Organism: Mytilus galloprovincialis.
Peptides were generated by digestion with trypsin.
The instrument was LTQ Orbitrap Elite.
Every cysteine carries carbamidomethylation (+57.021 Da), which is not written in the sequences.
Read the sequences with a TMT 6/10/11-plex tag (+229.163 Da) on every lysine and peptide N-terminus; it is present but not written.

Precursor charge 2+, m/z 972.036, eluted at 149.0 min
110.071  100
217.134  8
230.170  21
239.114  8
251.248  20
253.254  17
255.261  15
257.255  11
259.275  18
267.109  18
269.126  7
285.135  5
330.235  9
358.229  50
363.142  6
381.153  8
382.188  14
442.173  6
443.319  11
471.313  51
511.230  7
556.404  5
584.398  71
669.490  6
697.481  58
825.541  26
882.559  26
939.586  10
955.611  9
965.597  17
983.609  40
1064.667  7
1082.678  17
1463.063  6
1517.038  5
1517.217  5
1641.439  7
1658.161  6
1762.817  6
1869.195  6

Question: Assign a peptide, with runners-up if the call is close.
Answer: {"QIIIQGTVPFHENAF": "near certain, 99%"}

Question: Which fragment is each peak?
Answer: 110.07 [imm H], 230.17 [intact tag], 239.11 [HE-28 internal], 267.11 [HE internal], 285.14 [FH internal], 330.24 [a1], 358.23 [b1], 363.14 [HEN-18 internal], 381.15 [HEN internal], 382.19 [PFH internal], 443.32 [a2], 471.31 [b2], 511.23 [PFHE internal], 556.40 [a3], 584.40 [b3], 669.49 [a4], 697.48 [b4], 825.54 [b5], 882.56 [b6], 955.61 [a7], 965.60 [b7-18], 983.61 [b7], 1064.67 [b8-18], 1082.68 [b8]

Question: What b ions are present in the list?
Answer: b1, b2, b3, b4, b5, b6, b7 and b8.

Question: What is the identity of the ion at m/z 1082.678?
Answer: The m/z 1082.678 peak is b8, meaning the first 8 residues (QIIIQGTV), charge 1+.

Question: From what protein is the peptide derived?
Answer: Galectin (A0A0C5Q4G0), residues 27 to 41; it is shared, with other genes numbering 1.

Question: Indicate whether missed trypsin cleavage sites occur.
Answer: No missed sites.